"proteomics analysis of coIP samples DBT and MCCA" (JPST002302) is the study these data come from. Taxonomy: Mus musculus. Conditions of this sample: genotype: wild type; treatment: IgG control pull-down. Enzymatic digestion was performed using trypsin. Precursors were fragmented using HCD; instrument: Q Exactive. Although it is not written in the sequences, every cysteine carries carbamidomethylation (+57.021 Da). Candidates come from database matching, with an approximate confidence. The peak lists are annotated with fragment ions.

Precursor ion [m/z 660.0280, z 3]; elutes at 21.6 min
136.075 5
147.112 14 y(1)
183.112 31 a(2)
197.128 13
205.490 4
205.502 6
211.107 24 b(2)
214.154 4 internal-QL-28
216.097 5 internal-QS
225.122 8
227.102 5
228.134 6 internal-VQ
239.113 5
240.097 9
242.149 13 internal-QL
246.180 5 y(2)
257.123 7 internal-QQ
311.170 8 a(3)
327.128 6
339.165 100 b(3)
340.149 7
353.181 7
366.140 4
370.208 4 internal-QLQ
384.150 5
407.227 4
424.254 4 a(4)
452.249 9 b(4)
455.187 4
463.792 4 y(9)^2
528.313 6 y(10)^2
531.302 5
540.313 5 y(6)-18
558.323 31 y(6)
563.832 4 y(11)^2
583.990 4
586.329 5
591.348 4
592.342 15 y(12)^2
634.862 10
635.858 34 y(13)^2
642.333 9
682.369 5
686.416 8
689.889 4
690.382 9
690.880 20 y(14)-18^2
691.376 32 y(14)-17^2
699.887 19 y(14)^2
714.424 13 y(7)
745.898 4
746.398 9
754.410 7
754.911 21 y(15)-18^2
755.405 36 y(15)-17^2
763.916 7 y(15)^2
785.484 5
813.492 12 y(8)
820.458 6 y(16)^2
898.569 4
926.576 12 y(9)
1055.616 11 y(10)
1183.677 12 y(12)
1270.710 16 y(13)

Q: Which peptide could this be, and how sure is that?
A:
1. [Gln->pyro-Glu]-QVQLQQSGAELVRPGASVK [near certain, 99%]

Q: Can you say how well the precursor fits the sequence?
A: m/z (calc) = 660.0287; error = -1.1 ppm.

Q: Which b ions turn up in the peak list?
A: b2, b3 and b4.

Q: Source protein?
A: IgG heavy chain variable domain (A0A1X9HIH8), residues 1 to 19 (other genes whose proteins hold it: 3).